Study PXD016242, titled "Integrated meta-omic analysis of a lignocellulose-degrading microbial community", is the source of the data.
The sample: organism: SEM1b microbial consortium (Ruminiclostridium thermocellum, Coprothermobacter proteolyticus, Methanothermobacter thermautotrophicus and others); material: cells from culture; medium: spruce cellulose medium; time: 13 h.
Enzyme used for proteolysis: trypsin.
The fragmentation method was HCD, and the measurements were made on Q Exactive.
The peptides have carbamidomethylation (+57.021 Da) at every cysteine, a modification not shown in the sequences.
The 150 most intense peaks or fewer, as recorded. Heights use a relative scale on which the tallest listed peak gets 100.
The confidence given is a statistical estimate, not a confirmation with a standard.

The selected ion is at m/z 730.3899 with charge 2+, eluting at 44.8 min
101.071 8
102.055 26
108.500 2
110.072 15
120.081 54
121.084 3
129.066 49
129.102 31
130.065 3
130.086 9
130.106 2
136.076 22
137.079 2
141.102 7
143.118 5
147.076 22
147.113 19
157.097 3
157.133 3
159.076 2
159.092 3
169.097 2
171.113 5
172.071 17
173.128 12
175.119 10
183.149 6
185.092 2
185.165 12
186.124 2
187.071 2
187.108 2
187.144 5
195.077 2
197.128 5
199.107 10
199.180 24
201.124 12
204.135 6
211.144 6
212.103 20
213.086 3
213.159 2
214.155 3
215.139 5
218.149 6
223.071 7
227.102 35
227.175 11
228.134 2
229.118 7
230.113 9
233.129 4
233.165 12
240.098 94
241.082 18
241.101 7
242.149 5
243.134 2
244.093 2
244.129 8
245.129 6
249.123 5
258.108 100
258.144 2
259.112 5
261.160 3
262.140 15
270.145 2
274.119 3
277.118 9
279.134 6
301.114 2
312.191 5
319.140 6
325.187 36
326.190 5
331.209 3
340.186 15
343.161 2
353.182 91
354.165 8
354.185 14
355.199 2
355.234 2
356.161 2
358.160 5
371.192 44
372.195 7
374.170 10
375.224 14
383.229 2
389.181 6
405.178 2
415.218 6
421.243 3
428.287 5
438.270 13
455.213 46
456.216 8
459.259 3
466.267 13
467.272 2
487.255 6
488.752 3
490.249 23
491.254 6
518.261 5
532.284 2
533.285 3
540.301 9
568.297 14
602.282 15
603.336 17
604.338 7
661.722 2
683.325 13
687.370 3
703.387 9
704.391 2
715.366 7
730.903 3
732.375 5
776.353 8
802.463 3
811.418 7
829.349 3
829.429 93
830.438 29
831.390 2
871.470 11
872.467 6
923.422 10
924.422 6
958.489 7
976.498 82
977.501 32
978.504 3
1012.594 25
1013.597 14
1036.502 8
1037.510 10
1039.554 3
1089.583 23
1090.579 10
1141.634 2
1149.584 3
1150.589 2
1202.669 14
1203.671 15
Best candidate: EQLIFPEIDIDK, probability 0.99
Elemental formula: C67H106N14O22
From protein: Large ribosomal subunit protein uL5 (rplE, L7VVJ5)
Residues: 134-145
Precursor neutral mass: 1458.765 Da
Fragment ions: immonium Q (101.071); a1 (102.055); immonium F (120.081); immonium F 13C (121.084); y1-H2O (129.102); y1-NH3 (130.086); y1-H2O 13C (130.106); y1 (147.113); int(PE-CO) (199.107); int(LI-CO) (199.180); int(ID-CO) (201.124); int(QL-CO) (214.155); int(EI-CO) (215.139); int(PE) (227.102); int(LI) (227.175); int(ID) (229.118); a2 (230.113); int(IF-CO) (233.165); b2-H2O (240.098); b2-NH3 (241.082); b2-H2O 13C (241.101); int(QL) (242.149); int(EI) (243.134); y2-H2O (244.129); int(FP) (245.129); b2 (258.108); b2 13C (259.112); int(IF) (261.160); y2 (262.140); int(PEI) (340.186); b3-H2O (353.182); b3-NH3 (354.165); b3-H2O 13C (354.185); int(QLI) (355.234); int(FPE-H2O) (356.161); int(EID) (358.160); b3 (371.192); b3 13C (372.195); int(FPE) (374.170); y3 (375.224); y7(2+) (415.218); int(PEID) (455.213); int(PEID) 13C (456.216); b4-H2O (466.267); b4-H2O 13C (467.272); int(IFPE) (487.255); y8(2+) (488.752); y4 (490.249); y4 13C (491.254); int(PEIDI) (568.297); y5 (603.336); y5 13C (604.338); int(PEIDID) (683.325); y6 (732.375); y7-H2O (811.418); y7 (829.429); y7 13C (830.438); y8-H2O (958.489); y8 (976.498); y8 13C (977.501); y8 13C2 (978.504); y9 (1089.583); y9 13C (1090.579); y10 (1202.669); y10 13C (1203.671)